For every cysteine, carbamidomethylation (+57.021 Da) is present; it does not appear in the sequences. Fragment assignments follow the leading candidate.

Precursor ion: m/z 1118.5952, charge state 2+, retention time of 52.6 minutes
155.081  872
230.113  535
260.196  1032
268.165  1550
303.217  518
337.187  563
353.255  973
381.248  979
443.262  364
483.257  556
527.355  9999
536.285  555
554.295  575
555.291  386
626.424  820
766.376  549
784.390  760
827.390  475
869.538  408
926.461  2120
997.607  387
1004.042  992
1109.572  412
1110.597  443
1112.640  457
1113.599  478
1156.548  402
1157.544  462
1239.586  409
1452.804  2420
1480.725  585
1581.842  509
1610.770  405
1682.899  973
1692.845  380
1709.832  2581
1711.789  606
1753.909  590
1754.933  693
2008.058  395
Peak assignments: 260.196 (y2) | 527.355 (y5) | 626.424 (y6) | 869.538 (y9) | 997.607 (y10) | 1112.640 (y11) | 1452.804 (y14) | 1581.842 (y15) | 1682.899 (y16) | 1753.909 (y17) | 1004.042 (y20++) | 230.113 (b2) | 483.257 (b5) | 554.295 (b6) | 784.390 (b8) | 1239.586 (b12) | 1610.770 (b16) | 1709.832 (b17) | 536.285 (b6-H2O) | 766.376 (b8-H2O) | 155.081 (GP internal) | 268.165 (PVA internal) | 381.248 (PGLL internal)
Potential peptides: {"TQGPVATEPDKDQGSVVPGLLK": "high"}
Mods: none
Calculated mass: 2235.1747 Da
Bonds covered: 11 of 21
Organism: Homo sapiens
Precursor neutral mass: 2235.176 Da

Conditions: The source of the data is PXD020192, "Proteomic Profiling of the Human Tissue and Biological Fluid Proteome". Organism(s): Homo sapiens. The sample was digested using trypsin. Spectra from Q Exactive HF, fragmentation method HCD.